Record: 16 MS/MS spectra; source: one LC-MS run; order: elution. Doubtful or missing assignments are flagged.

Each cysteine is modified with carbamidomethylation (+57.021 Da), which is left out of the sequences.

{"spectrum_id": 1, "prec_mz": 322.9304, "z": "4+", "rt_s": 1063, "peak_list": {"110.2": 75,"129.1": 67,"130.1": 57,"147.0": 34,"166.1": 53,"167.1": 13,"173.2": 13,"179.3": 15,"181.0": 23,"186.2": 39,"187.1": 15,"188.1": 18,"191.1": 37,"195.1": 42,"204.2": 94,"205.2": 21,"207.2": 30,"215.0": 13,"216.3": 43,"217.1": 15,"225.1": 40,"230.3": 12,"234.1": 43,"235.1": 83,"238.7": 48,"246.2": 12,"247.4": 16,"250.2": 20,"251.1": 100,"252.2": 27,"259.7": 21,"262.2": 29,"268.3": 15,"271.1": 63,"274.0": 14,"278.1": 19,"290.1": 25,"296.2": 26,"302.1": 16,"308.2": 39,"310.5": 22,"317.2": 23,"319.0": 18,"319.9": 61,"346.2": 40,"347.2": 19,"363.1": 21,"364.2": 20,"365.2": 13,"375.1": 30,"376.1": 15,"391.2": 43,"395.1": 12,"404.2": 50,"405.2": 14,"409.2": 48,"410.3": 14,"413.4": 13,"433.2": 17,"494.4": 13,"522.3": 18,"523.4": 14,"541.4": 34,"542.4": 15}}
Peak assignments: y1 +K 147.0, y2 +G 204.2, y3 +I 317.2, y4 +S 404.2, y5 +H 541.4, y6++ +P 319.9, b2 +IH 251.1, b3 +G 308.2, b4 +T 409.2, b5 +L 522.3, y1-H2O 129.1, b3-H2O 290.1, b4-H2O 391.2, y4 iso1 405.2, b4 iso1 410.3, y5 iso1 542.4
Hits:
1. IHGTLEPHSIGK: 99%
Mods: none | Monoisotopic mass: 1287.6935 Da | Error: -0.8 ppm

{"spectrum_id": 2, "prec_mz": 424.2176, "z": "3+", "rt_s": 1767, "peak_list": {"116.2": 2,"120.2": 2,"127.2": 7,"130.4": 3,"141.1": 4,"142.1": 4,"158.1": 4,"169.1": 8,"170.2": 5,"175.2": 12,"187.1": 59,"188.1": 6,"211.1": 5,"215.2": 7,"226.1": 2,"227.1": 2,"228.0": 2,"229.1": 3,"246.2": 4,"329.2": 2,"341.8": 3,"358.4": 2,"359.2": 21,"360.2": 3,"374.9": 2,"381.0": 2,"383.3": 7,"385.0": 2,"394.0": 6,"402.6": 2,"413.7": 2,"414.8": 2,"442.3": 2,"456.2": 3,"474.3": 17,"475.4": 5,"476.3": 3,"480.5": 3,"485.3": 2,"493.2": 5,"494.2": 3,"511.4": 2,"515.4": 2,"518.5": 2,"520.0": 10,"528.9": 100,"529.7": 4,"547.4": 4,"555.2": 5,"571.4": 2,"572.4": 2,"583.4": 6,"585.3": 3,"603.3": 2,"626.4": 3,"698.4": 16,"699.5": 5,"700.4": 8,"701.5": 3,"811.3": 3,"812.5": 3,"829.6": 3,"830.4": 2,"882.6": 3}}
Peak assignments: y1 +R 175.2, y2 +A 246.2, y3 +L 359.2, y4 +D 474.3, y5 +E 603.3, y6 +P 700.4, y9++ +ARE 528.9, b2 +DV 215.2, b4 +AR 442.3, b5 +E 571.4, y9-H2O++ 520.0, a2 187.1, y3 iso1 360.2, y4 iso1 475.4, y6 iso1 701.5
Hits:
1. DVAREPEDLAR: 99%
Mods: none | Monoisotopic mass: 1269.6313 Da | Error: -0.3 ppm

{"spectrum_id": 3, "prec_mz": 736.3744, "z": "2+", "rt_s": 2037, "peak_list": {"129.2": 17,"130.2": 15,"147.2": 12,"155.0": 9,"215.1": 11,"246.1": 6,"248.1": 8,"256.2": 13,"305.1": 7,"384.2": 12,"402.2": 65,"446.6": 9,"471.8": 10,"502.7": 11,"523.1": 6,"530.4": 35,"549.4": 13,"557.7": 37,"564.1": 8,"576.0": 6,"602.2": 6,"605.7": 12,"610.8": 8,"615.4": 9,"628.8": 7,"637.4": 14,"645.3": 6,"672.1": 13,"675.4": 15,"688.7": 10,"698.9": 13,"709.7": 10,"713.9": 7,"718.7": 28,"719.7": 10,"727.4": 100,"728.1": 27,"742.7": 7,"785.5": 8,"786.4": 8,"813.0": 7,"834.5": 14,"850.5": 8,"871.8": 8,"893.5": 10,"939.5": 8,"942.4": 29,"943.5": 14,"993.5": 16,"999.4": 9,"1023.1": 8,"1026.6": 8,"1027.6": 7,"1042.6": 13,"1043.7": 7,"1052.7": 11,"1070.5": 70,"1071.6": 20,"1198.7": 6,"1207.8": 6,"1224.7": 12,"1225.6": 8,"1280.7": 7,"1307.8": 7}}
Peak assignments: y1 +K 147.2, y2 +T 248.1, y3 +G 305.1, y4 +P 402.2, y6 +GA 530.4, y7 +D 645.3, y11++ 557.7, y12++ +D 615.4, y13++ +L 672.1, b8 942.4, b8++ 471.8, b9 +G 999.4, b10 +A 1070.5, b12 +PG 1224.7, y1-H2O 129.2, y4-H2O 384.2, y10-NH3 1026.6, b10-H2O 1052.7, b13-H2O 1307.8, a2 215.1, p-H2O++ 727.4, b8 iso1 943.5, b10 iso1 1071.6, b12 iso1 1225.6
Hits:
1. ELDALREDGAPGTK: 99%
Mods: none | Monoisotopic mass: 1470.7314 Da | Error: +1.9 ppm | Protein's organism: Methylorubrum extorquens

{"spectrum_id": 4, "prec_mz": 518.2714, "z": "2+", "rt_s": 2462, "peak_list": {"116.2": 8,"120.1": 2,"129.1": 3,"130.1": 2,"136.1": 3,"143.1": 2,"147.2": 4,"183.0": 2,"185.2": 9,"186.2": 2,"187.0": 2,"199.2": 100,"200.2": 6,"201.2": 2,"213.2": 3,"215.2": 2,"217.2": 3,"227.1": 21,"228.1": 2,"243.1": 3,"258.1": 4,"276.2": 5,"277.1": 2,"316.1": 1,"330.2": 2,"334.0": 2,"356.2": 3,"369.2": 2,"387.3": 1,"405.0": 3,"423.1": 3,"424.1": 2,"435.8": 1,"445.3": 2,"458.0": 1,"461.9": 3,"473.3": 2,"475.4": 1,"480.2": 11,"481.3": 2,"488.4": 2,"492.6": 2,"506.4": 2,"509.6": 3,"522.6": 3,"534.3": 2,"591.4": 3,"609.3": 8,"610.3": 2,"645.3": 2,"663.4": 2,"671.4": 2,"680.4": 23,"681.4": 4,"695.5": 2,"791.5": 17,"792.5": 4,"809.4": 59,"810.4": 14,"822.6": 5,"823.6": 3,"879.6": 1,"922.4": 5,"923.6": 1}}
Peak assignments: y1 +K 147.2, y2 +E 276.2, y3 +F 423.1, y4 +G 480.2, y5 +E 609.3, y6 +A 680.4, y7 +E 809.4, y8 +I 922.4, y8++ 461.9, b2 +LI 227.1, b3 +E 356.2, y1-H2O 129.1, y2-H2O 258.1, y5-H2O 591.4, y6-NH3 663.4, y7-H2O 791.5, a2 199.2, immonium F 120.1, y4 iso1 481.3, y5 iso1 610.3, y6 iso1 681.4, y7-H2O iso1 792.5, y7 iso1 810.4, y8 iso1 923.6
Hits:
1. LIEAEGFEK: 99%
Mods: none | Monoisotopic mass: 1034.5284 Da | Error: -0.2 ppm

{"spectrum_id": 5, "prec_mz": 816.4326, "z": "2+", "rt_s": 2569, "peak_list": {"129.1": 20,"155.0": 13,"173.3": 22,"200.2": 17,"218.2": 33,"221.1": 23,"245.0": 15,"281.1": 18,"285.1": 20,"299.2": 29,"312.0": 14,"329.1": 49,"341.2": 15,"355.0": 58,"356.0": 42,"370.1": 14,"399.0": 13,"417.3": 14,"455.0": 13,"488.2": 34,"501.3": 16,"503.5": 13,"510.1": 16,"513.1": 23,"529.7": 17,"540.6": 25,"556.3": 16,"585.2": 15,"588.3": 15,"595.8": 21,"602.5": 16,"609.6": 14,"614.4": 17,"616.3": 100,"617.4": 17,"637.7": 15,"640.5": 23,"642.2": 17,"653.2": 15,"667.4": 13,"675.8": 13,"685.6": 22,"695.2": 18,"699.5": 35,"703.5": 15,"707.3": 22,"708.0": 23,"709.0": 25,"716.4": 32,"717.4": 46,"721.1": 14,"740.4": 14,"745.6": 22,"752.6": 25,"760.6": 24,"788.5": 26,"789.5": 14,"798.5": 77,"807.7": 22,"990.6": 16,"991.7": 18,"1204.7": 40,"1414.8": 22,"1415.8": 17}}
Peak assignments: y2 +AK 218.2, y6 703.5, y9 +DDG 990.6, y11 +TL 1204.7, y13++ +QV 716.4, b3 +TVQ 329.1, b13 1414.8, y1-H2O 129.1, y2-H2O 200.2, b7-NH3 740.4, a2 173.3, a5 501.3, a6 614.4, p-H2O++ 807.7, b13 iso1 1415.8
Hits:
1. TVQVTLDDGRTLDAK: 99%
Mods: none | Monoisotopic mass: 1630.8526 Da | Error: -1.2 ppm

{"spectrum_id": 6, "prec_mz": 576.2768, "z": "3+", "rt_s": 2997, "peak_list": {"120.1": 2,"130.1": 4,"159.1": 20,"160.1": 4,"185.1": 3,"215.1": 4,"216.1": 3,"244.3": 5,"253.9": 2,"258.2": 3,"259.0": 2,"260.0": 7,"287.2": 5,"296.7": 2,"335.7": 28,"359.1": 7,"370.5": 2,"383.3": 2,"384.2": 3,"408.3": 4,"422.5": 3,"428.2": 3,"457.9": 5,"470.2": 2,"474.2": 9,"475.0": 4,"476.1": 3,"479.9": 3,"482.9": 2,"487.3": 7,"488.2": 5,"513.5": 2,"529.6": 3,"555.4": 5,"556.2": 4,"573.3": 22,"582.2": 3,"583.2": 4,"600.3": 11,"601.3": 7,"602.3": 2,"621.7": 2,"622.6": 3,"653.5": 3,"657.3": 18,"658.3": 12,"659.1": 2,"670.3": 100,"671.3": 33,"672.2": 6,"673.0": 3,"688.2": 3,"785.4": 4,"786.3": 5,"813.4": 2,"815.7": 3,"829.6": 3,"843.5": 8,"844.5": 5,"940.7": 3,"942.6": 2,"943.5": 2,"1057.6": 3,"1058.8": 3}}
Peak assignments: y5 573.3, y5++ 287.2, y6 +P 670.3, y6++ 335.7, y7 +D 785.4, b5 487.3, b6 +I 600.3, b7 +G 657.3, b8 +W 843.5, b9 +V 942.6, b10 +D 1057.6, b5-NH3 470.2, immonium W 159.1, y6 iso1 671.3, b8 iso1 844.5
Hits:
1. RSDGAIGWVDPPGERD: 99%
Mods: none | Monoisotopic mass: 1725.8071 Da | Error: +0.9 ppm | Protein's organism: Methylorubrum extorquens

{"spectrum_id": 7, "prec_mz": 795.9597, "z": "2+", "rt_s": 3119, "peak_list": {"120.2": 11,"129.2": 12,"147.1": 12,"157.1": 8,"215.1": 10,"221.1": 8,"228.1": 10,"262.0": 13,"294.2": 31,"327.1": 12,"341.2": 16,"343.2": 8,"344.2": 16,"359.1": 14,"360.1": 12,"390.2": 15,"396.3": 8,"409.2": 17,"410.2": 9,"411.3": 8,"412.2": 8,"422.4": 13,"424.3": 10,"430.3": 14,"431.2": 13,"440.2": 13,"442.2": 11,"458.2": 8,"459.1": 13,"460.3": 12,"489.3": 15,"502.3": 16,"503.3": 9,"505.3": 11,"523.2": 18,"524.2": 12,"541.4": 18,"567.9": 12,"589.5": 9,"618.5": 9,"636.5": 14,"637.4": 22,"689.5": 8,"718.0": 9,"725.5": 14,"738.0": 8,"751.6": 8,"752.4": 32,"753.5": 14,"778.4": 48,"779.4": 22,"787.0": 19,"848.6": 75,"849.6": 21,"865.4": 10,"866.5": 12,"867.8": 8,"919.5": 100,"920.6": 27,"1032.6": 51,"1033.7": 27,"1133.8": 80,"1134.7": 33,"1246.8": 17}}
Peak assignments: y1 +K 147.1, y2 +D 262.0, y3 +K 390.2, y4 +V 489.3, y6 +YV 751.6, y7 +P 848.6, y8 +A 919.5, y9 +I 1032.6, y10 +T 1133.8, y11 +L 1246.8, y13++ +ST 718.0, b2 +VG 157.1, b5 +STL 458.2, b4-H2O 327.1, b5-H2O 440.2, b6-H2O 541.4, b8-H2O 725.5, a5 430.3, a2 or y1-H2O 129.2, p-H2O++ 787.0, y7 iso1 849.6, y8 iso1 920.6, y9 iso1 1033.7, y10 iso1 1134.7
Hits:
1. VGSTLTIAPYVVKDK: 99%
Mods: none | Monoisotopic mass: 1589.9029 Da | Error: +1.2 ppm

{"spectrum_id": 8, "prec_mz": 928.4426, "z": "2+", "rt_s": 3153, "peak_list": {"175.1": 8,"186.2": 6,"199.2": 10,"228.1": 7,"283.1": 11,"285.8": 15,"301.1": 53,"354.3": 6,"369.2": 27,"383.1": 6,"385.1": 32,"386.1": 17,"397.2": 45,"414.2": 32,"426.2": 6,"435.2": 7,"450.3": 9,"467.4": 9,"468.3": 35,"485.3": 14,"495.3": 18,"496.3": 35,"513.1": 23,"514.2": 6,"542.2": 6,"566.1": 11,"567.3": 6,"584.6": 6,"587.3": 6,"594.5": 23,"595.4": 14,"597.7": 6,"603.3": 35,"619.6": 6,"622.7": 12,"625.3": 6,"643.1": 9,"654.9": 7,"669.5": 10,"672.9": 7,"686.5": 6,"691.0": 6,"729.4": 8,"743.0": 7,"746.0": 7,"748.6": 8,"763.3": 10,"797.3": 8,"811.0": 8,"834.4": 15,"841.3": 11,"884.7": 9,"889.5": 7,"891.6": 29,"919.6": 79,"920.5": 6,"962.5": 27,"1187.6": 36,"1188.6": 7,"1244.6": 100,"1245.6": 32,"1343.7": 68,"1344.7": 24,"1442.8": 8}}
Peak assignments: y1 +R 175.1, y3 +ME 435.2, y5 +PA 603.3, y6 +C 763.3, y7 +A 834.4, y8 +G 891.6, y9 +A 962.5, y11 +PQ 1187.6, y12 +G 1244.6, y12++ 622.7, y13 +V 1343.7, y14 +V 1442.8, b2 +QG 186.2, b3 +D 301.1, b4 +L 414.2, b5 +V 513.1, b7 +VG 669.5, b3-H2O 283.1, b4-NH3 397.2, b5-H2O 495.3, b5-NH3 496.3, b8-H2O 748.6, a5 485.3, b6-H2O or y11++ 594.5, p-H2O++ 919.6, b5 iso1 514.2, y11 iso1 1188.6, y12 iso1 1245.6, y13 iso1 1344.7
Hits:
1. QGDLVVGPQAGACPAMER: 99%
Mods: only the fixed ones | Monoisotopic mass: 1854.8717 Da | Error: -0.5 ppm

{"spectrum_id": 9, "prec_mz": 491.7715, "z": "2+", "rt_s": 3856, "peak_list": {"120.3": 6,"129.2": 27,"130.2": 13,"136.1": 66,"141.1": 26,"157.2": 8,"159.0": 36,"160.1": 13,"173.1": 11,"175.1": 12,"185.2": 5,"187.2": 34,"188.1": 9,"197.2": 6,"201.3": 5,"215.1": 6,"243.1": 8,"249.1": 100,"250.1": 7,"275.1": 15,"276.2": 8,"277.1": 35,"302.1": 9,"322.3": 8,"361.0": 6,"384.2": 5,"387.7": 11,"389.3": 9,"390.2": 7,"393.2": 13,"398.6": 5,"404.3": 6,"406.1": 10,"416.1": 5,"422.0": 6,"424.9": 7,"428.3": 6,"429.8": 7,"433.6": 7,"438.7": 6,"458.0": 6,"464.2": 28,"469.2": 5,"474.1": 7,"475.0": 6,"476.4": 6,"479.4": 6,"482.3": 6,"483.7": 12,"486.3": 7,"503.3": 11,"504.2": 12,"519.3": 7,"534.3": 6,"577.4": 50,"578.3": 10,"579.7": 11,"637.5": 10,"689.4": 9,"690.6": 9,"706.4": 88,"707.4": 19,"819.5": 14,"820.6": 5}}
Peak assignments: y1 +R 175.1, y2 +F 322.3, y3 +A 393.2, y4 +A 464.2, y5 +L 577.4, y6 +E 706.4, y7 +L 819.5, b2 +YL 277.1, b3 +E 406.1, b4 +L 519.3, y1-H2O 157.2, y6-NH3 689.4, a2 249.1, y5 iso1 578.3, y6 iso1 707.4, y7 iso1 820.6
Hits:
1. YLELAAFR: 99%
Mods: none | Monoisotopic mass: 981.5284 Da | Error: +0.1 ppm

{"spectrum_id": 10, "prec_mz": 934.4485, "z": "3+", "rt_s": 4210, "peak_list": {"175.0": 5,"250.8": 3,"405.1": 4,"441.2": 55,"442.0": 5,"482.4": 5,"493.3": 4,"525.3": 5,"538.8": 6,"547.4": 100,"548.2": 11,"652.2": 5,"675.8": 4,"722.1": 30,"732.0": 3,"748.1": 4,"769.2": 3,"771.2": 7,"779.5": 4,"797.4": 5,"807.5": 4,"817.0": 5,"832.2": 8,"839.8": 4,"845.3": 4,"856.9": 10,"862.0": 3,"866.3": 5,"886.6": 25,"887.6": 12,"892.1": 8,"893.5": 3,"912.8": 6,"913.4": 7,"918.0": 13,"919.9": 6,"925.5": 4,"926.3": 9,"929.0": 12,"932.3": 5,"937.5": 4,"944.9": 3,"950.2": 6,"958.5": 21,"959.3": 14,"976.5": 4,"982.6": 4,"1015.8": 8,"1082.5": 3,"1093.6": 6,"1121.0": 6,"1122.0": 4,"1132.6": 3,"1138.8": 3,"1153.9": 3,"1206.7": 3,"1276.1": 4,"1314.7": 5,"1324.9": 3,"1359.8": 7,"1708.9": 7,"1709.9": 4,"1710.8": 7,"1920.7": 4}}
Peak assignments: y8++ 441.2, y10 +PD 1093.6, y10++ 547.4, y13++ +FSD 722.1, y14++ +D 779.5, y18++ 958.5, y19++ +D 1015.8, y21++ +PI 1121.0, y24+++ +GLR 856.9, b8 886.6, b13 1359.8, b15++ +FS 797.4, b16 +D 1708.9, y7-NH3 807.5, b9-H2O 925.5, b8 iso1 887.6, b16 iso1 1709.9
Hits:
1. AYGLRPIDGPFGDFSDPDGYTSAARR: 90%
Mods: none | Monoisotopic mass: 2800.3205 Da | Error: +1.1 ppm | Protein's organism: Methylorubrum extorquens

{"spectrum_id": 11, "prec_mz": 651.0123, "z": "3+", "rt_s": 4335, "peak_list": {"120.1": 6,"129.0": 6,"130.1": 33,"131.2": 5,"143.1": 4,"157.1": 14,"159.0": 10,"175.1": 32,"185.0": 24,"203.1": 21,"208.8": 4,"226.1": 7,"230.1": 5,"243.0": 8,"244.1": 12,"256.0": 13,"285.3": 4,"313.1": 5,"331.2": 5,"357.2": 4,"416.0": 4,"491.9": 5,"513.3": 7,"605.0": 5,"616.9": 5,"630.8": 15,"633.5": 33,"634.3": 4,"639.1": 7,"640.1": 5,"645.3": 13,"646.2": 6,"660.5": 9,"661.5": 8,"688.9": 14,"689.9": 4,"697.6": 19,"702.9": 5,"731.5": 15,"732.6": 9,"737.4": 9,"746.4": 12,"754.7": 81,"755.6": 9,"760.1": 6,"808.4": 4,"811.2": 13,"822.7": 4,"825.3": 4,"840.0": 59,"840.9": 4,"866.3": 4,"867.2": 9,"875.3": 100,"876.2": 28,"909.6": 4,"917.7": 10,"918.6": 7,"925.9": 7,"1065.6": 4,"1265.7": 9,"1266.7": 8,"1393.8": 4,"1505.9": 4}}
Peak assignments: y2 +PK 244.1, y3 +L 357.2, y4 +R 513.3, y5 +F 660.5, y6 +A 731.5, y7 +W 917.7, y10++ +GSF 605.0, y11 +G 1265.7, y11++ 633.5, y12 +Q 1393.8, y12++ 697.6, y13++ +N 754.7, y14++ +I 811.2, y16++ +AG 875.3, b2 +TT 203.1, b4 +AG 331.2, y1-NH3 130.1, y2-H2O 226.1, a2 175.1, p-H2O+++ 645.3, immonium F 120.1, immonium W 159.0, y6 iso1 732.6, y7 iso1 918.6, y11 iso1 1266.7
Hits:
1. TTAGINQGGSFWAFRLPK: 99%
Mods: none | Monoisotopic mass: 1950.0112 Da | Error: +2.0 ppm

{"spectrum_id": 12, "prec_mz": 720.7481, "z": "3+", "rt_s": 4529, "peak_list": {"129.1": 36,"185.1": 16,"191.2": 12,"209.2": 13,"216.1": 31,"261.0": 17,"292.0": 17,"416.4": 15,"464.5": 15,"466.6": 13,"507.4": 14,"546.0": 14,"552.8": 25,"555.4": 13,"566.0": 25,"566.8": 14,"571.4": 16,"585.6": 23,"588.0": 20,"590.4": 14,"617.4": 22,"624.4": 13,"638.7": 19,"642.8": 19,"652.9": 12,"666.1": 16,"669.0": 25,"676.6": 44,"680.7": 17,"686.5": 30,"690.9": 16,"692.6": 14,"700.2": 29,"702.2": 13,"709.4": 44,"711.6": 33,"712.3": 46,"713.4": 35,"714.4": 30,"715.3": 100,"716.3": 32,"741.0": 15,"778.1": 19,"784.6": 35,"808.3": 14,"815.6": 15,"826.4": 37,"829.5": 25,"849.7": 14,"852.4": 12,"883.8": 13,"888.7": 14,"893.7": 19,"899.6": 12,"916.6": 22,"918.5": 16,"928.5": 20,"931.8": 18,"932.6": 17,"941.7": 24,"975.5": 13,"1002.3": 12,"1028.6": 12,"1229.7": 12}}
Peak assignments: y6 585.6, y9 +AAG 784.6, y10++ +F 466.6, b7 815.6, b8 +L 928.5, b10++ +MA 566.0, b11 +V 1229.7, y1-H2O 129.1, y7-H2O 624.4, a2 185.1
Hits:
1. IVYKPVDLMAVFAAGGGKPVK: 90%
Mods: none | Monoisotopic mass: 2159.2177 Da | Error: +2.2 ppm

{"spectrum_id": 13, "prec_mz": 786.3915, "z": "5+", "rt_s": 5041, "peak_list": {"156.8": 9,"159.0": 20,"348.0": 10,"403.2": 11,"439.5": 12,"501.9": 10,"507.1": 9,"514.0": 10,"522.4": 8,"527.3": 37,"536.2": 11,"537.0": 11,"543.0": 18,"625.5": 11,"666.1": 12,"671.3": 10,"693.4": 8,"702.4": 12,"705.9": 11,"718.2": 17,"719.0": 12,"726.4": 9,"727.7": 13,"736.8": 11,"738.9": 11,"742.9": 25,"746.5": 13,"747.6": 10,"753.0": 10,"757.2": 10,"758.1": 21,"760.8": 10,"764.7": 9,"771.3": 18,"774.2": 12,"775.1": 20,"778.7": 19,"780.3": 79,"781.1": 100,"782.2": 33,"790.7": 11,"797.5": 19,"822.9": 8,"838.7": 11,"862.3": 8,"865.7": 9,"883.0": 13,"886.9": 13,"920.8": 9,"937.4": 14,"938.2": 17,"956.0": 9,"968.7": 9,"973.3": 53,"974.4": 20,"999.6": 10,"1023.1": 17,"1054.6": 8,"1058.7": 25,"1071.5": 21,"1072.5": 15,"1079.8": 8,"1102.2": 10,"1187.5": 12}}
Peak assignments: y5 527.3, y18++ 937.4, y19++ +A 973.3, b8 1071.5, b8++ 536.2, immonium W 159.0, b8 iso1 1072.5
Hits:
1. FHNELEDWLVSGEEQAVATTTVAARPAPEHDPAIAR: 60%

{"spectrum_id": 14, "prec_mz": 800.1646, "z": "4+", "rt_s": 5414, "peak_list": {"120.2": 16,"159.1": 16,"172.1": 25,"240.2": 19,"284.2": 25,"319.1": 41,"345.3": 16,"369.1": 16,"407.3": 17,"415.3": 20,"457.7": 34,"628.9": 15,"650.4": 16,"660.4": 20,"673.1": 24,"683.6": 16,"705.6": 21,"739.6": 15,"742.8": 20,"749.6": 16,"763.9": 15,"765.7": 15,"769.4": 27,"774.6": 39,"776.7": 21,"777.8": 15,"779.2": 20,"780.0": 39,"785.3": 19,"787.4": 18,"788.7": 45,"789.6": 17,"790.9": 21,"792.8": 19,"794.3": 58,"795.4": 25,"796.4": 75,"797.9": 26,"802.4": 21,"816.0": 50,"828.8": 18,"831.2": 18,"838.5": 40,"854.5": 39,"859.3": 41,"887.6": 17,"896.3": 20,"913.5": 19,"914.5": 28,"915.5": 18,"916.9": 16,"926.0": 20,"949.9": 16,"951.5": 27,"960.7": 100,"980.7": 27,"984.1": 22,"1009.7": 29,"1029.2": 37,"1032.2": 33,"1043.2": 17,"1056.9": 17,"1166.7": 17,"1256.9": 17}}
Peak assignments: y8 914.5, y8++ 457.7, y14++ 802.4, y15++ +L 859.3, y22+++ 816.0, y27+++ 1009.7, b2 +NG 172.1, b15++ 797.9, b16-H2O++ 838.5, y3 or b3 319.1, y26+++ or b26+++ 960.7, immonium W 159.1, y8 iso1 915.5
Hits:
1. NGFGYTLDRATGEVLVAEKFDPVVNWATK: 90%
Mods: none | Monoisotopic mass: 3196.6193 Da | Error: +3.1 ppm

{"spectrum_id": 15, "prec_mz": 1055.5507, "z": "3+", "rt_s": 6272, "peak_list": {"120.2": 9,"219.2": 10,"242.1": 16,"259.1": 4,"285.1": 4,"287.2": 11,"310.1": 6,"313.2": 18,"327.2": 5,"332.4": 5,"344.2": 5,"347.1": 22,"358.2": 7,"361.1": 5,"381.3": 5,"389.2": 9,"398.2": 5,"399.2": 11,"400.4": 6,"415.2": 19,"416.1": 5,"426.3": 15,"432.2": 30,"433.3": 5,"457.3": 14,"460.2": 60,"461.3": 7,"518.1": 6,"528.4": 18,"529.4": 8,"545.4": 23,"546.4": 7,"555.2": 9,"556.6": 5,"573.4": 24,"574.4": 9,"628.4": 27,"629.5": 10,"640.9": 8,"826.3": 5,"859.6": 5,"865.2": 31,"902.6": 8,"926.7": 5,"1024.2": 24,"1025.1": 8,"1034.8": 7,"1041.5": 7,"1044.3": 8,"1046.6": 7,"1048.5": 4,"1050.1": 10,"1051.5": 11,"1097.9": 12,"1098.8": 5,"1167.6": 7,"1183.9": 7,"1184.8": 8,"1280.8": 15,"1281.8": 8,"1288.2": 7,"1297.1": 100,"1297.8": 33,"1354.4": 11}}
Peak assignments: y6 628.4, y10 1046.6, y12 +PH 1280.8, y12++ 640.9, y16++ 826.3, y20++ 1024.2, y21++ +F 1097.9, y25++ 1297.1, y25+++ 865.2, y26+++ +L 902.6, b2 +FA 219.2, b3 +L 332.4, b6 +GAL 573.4, b6-H2O 555.2, a5 432.2, y3 or b4 389.2, y4 or b5 460.2, a6 or y16-H2O+++ 545.4, immonium F 120.2, b6 iso1 574.4, y6 iso1 629.5, y12 iso1 1281.8
Hits:
1. FALGALPEGDFPDLAAGELPHSFAIPAAELK: 90%
Mods: none | Monoisotopic mass: 3163.6230 Da | Error: +2.3 ppm

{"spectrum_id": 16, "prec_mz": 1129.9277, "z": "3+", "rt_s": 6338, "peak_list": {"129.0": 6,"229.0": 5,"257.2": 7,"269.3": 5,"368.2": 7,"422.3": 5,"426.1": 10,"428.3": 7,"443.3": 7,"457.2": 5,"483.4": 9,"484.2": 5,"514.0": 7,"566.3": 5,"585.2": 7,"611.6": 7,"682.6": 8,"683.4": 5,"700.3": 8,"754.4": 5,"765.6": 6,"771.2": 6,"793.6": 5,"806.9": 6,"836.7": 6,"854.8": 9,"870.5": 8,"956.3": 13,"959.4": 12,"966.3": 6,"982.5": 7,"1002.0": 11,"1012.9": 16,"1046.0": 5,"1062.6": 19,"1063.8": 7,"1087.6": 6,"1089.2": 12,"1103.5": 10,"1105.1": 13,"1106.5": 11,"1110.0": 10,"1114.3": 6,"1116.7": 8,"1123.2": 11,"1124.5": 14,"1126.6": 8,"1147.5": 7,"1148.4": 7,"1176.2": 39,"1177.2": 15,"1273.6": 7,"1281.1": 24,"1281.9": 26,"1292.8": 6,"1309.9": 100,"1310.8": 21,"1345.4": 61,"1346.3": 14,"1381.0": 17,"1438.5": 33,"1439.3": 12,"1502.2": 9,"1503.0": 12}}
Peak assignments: y3 +RPR 428.3, y12 1281.9, y18++ 870.5, y22++ 1012.9, y23++ +V 1062.6, y25++ +GI 1147.5, y34++ 1502.2, b2 +GA 129.0, b3 +Q 257.2, b5 +EG 443.3, b8 +ADA 700.3, y37-H2O+++ 1105.1, b4-H2O 368.2, b5-NH3 426.1, a3 229.0, y28++ or b31++ 1281.1
Hits:
1. GAQEGADAAGPIGGIVGGAVGAATGTIGGILGVEDRPR: 90%
Mods: none | Monoisotopic mass: 3386.7542 Da | Error: +2.1 ppm | Protein's organism: Methylorubrum extorquens

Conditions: This one is from Methylorubrum extorquens PA1. Sample conditions: strain: PA1; material: bacterial cells; setting: in planta (Arabidopsis thaliana phyllosphere). Protein cleavage by trypsin. The measurements used Orbitrap Fusion as the mass spectrometer and HCD for fragmentation. Fragment m/z values are accurate only to about 0.5.